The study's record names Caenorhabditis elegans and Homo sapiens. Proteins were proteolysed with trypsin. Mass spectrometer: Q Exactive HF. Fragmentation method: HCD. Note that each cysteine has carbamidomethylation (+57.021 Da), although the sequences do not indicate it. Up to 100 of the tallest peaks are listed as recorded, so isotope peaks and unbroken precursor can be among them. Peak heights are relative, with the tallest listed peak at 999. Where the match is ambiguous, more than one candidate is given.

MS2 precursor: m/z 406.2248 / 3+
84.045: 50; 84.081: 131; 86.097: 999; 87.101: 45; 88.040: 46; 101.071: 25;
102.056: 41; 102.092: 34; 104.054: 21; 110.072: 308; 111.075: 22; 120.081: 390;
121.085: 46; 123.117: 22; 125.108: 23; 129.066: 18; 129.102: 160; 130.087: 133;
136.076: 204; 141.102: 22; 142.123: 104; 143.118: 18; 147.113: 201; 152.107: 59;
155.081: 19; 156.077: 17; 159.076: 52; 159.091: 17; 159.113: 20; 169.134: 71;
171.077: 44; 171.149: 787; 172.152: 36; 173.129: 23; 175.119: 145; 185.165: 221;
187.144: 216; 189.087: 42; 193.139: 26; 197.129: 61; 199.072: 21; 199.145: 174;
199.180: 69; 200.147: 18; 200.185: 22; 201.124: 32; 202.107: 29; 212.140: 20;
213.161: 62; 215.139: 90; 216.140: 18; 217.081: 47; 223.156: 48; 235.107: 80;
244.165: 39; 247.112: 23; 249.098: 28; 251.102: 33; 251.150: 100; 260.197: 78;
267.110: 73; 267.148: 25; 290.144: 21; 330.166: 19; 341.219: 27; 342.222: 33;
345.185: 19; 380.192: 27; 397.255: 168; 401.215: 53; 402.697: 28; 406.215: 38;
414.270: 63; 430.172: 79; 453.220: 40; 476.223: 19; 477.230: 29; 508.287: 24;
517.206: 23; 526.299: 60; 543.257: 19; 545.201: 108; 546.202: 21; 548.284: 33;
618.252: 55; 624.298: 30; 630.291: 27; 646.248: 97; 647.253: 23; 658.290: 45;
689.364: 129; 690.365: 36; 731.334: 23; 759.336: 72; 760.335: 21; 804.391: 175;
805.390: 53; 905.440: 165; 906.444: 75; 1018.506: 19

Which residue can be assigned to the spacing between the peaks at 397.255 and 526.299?
For a gap of 129.044, the match is glutamate (E), with residue mass 129.043.

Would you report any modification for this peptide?
No modification to report.

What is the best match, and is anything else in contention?
VVLTDYEHIK, secure

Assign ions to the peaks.
86.097	imm(L/I)
171.149	a2
110.072	imm(H)
185.165	int. VL-CO
187.144	int. LT-CO
136.076	imm(Y)
147.113	y1
804.391	y6
199.145	b2
397.255	y3
905.440	y7
129.102	y1-H2O
130.087	y1-NH3
84.081	imm(K-NH3)
689.364	y5
545.201	int. DYEH
251.150	int. HI
215.139	int. LT
430.172	int. YEH
260.197	y2
906.444	y7 13C
267.110	int. EH
213.161	int. VL
197.129	int. LT-H2O
526.299	y4
805.390	y6 13C
84.045	imm(E-H2O)
223.156	int. HI-CO
217.081	int. TD
88.040	imm(D)
87.101	imm(L/I) 13C
189.087	int. TD-CO
102.056	imm(E)
453.220	y7++
172.152	a2 13C
690.365	y5 13C
249.098	int. EH-H2O
402.697	y6++
380.192	int. EHI
508.287	y4-H2O
111.075	imm(H) 13C
199.072	int. TD-H2O
546.202	int. DYEH 13C
345.185	y5++
330.166	int. LTD
543.257	int. YEHI
200.147	b2 13C